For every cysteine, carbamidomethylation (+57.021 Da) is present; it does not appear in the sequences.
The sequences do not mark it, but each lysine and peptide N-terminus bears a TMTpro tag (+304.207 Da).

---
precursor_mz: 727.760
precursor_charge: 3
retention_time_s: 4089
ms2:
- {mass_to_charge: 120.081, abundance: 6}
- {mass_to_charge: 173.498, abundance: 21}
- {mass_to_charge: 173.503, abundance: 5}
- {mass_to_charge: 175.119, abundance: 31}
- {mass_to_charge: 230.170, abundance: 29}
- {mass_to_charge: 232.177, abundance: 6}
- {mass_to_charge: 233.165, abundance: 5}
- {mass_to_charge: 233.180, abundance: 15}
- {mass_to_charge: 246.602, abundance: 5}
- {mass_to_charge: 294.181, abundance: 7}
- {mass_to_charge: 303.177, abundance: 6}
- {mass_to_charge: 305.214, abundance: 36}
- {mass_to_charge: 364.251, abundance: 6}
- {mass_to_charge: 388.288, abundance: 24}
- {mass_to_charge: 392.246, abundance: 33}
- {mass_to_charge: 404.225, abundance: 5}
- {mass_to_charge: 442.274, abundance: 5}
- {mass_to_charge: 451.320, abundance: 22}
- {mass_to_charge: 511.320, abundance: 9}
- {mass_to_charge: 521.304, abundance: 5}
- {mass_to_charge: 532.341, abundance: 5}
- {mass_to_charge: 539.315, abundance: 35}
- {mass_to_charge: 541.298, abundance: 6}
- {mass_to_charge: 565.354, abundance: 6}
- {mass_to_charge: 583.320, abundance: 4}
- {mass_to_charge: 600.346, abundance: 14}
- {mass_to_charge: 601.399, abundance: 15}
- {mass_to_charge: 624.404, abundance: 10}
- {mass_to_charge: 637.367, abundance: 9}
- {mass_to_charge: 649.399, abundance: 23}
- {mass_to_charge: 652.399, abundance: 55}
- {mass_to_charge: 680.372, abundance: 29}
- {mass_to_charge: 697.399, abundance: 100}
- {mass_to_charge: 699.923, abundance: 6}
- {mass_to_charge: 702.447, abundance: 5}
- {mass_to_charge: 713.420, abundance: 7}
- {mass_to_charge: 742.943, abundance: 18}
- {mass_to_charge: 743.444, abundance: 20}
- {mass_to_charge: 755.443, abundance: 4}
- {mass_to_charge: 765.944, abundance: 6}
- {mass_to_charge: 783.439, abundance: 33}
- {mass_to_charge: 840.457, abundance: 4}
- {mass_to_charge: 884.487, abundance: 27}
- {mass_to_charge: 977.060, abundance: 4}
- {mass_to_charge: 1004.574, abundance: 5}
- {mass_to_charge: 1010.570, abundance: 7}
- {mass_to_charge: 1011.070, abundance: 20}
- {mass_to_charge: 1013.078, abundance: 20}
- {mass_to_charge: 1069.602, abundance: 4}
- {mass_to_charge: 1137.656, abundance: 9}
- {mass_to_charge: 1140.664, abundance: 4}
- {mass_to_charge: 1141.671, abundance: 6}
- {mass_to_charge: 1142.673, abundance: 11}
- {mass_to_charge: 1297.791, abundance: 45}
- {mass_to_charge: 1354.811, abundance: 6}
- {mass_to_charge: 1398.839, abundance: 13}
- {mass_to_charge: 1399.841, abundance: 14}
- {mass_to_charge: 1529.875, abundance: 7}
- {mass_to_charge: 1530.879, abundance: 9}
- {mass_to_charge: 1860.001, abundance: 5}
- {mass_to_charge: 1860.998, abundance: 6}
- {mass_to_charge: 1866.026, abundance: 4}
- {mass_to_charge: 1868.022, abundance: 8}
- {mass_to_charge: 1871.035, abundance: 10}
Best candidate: SFLMTPAKPPVTQR
ID confidence: firm
Other contenders: none found
Molecular formula: C87[13C]14H167N21[15N]4O25S | Monoisotopic mass: 2180.2637 Da | Share of listed intensity explained: 68% | Order not shown by the fragments: P6-A7, P10-V11
Fragment matches: {"175.119": "y1 +R", "303.177": "y2 +Q", "404.225": "y3 +T", "600.346": "y5 +PV", "697.399": "y6 +P", "565.354": "y7^2+ +K", "1297.791": "y9 +PA", "649.399": "y9^2+", "1398.839": "y10 +T", "699.923": "y10^2+", "1529.875": "y11 +M", "392.246": "b1 +S", "539.315": "b2 +F", "652.399": "b3 +L", "783.439": "b4 +M", "884.487": "b5 +T", "742.943": "b8^2+ +PAK", "583.320": "y5-NH3", "680.372": "y6-NH3", "521.304": "b2-H2O", "364.251": "a1", "511.320": "a2", "624.404": "a3", "755.443": "a4", "294.181": "int. PPV", "601.399": "int. PAK", "702.447": "int. TPAK", "120.081": "F immonium", "305.214": "whole tag", "743.444": "b8^2+ isotope", "1399.841": "y10 isotope", "1530.879": "y11 isotope"}

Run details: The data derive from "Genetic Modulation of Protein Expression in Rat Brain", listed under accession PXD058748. The sample was taken from Rattus norvegicus. Conditions of this sample: material: whole brain. The protease here was trypsin. MS/MS on Orbitrap Fusion, fragmentation by HCD.